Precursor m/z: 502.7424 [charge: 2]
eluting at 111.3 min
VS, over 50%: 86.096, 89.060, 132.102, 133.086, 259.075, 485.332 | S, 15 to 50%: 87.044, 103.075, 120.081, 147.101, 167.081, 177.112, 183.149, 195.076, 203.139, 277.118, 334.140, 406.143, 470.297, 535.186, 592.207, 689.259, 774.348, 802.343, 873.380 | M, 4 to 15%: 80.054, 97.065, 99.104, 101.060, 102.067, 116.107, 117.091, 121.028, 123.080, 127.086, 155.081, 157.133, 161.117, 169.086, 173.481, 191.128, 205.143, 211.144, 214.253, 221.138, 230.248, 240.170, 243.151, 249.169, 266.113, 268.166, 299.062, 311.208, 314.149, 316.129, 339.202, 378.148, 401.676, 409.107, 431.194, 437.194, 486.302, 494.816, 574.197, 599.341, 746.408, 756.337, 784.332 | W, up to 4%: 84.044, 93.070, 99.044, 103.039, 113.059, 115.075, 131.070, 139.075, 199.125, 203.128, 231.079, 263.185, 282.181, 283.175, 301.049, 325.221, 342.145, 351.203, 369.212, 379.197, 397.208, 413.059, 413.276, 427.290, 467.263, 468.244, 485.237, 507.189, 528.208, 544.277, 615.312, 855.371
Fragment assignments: 84.044: a1, 86.096: imm(L/I), 120.081: imm(F), 127.086: GP-28 internal, 132.102: y1, 155.081: GP internal, 183.149: PL-28 internal, 195.076: b2-64, 203.139: y2, 211.144: PL internal, 231.079: a2, 259.075: b2, 268.166: GPL internal, 277.118: FE internal, 282.181: PLA internal, 316.129: FEG-18 internal, 334.140: FEG internal, 339.202: GPLA internal, 342.145: b3-64, 378.148: a3, 397.208: EGPL internal, 406.143: b3, 413.276: y4, 431.194: FEGP internal, 470.297: y5, 507.189: a4, 528.208: b5-64, 535.186: b4, 574.197: b5-18, 592.207: b5, 599.341: y6, 689.259: b6, 746.408: y7, 774.348: a7, 784.332: b7-18, 802.343: b7, 855.371: b8-18, 873.380: b8
Best match: [-17.0265]-QM[+15.9949]FEGPLAL
Estimated confidence: 0.99
Mods: cyclisation to pyroglutamate on the N-terminus and oxidation on M2
Protein match: Threonylcarbamoyl-AMP synthase (YRDC, Q86U90)
Protein's organism: Homo sapiens
Measured neutral mass: 1003.470 Da

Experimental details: Source species: Homo sapiens. Sample details: run type: fraction series; strain: SK-N-MC expressing HLA-A*02:01; material: cells; health: Ewing sarcoma; treatment: interferon gamma; dose: 100 IU/mL; time: 24 h; extract: HLA class I peptides (bb7.2 immunoprecipitation); fraction: 8. No protease was added before measurement. Setup: Orbitrap Fusion, HCD.